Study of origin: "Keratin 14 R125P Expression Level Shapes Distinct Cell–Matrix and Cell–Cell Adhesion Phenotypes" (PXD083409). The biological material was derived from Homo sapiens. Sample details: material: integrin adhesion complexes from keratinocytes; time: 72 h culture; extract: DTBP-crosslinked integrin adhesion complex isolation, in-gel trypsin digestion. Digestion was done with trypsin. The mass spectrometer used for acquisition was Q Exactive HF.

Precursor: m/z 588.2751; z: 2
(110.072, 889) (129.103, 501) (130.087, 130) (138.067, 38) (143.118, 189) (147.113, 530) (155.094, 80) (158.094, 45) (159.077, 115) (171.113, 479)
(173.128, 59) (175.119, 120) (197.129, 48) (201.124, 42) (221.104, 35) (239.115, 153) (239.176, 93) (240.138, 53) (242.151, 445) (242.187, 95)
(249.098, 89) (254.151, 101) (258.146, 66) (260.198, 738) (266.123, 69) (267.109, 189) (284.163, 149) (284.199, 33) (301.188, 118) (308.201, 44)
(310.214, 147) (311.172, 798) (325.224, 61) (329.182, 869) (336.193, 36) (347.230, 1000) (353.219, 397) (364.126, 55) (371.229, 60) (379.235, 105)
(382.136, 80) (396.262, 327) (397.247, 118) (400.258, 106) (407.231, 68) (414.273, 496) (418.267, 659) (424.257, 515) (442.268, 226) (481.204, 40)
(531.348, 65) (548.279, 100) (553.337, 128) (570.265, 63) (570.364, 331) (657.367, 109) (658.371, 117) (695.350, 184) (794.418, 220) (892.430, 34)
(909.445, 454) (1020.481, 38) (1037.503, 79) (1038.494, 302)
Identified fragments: imm H (110.072), y1-17 (158.094), y1 (175.119), a2 (239.115), b2-18 (249.098), b2 (267.109), b3-18 (364.126), b3 (382.136), b4 (481.204), y5 (548.279), y6 (695.350), y7 (794.418), y8 (909.445), y9-18 (1020.481), y9 (1038.494)
Putative peptide: HQ[Deamidated]DVFSSAQR (prob. 99%)
Mods: deamidation on Q2
Elemental formula: C49H74N16O18
Calculated monoisotopic mass: 1174.5367 Da
Mass error: -0.9 ppm
Bond coverage: 6 of 9
Protein: Laminin subunit gamma-2 (LAMC2, Q13753)
Location: 236-245
Protein's organism: Homo sapiens
Precursor neutral mass: 1174.536 Da